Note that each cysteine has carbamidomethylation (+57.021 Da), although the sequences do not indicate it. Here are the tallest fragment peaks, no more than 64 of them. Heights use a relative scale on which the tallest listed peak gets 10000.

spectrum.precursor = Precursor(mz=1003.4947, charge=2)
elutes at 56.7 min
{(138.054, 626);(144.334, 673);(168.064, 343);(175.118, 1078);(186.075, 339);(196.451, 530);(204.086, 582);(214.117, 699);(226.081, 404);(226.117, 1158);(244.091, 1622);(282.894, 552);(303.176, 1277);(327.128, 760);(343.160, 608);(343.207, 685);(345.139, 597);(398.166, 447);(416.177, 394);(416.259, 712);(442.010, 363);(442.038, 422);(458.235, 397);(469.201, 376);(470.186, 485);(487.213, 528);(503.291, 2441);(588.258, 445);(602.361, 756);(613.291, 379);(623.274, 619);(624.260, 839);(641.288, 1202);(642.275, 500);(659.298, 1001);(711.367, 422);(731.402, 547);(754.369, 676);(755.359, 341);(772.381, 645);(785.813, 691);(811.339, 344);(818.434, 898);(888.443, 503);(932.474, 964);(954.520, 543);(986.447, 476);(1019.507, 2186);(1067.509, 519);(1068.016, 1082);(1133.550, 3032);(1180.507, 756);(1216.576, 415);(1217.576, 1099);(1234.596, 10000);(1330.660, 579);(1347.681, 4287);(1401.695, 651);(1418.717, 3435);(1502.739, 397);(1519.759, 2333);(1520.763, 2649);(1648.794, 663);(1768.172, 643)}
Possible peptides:
1. GSVNETAITNSNSEVSIQR, probability 99%
Monoisotopic mass: 2004.9712 Da
Precursor mass error: +1.8 ppm
Backbone bonds with an ion: 15 of 18
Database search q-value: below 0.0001
Protein: Crystallin beta-gamma domain containing 1a (crybg1a, A0A671W128)
Labelled peaks: y11 at 1234.596, y12 at 1347.681, y13 at 1418.717, y10 at 1133.550, y14 isotope at 1520.763, y4 at 503.291, y14 at 1519.759, y9 at 1019.507, internal NE at 244.091, y2 at 303.176, b7-18 at 641.288, b3-18 at 226.117, y11-17 at 1217.576, y1 at 175.118, b7 at 659.298, y8 at 932.474, y7 at 818.434, internal NET-18 at 327.128, y5 at 602.361, y3 at 416.259, internal VN at 214.117, b8-18 at 754.369, y15 at 1648.794, y13-17 at 1401.695, b8 at 772.381, internal VNE at 343.160, internal NET at 345.139, y12-17 at 1330.660, y6 at 731.402, b5 at 487.213, b7-17 at 642.275, b5-17 at 470.186, b6 at 588.258, y11-18 at 1216.576, internal NE-18 at 226.081, y14-17 at 1502.739, internal NETA at 416.177, b5-18 at 469.201, b8-17 at 755.359

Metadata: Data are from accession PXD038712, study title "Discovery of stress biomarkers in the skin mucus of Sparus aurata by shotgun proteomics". Taxonomy: Sparus aurata. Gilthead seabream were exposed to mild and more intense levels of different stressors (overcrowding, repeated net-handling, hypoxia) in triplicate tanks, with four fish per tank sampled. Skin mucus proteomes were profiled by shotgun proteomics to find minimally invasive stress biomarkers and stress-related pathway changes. Conditions of this sample: material: skin mucus; treatment: hypoxia. Protein digestion was performed with trypsin. Instrument of acquisition: Q Exactive.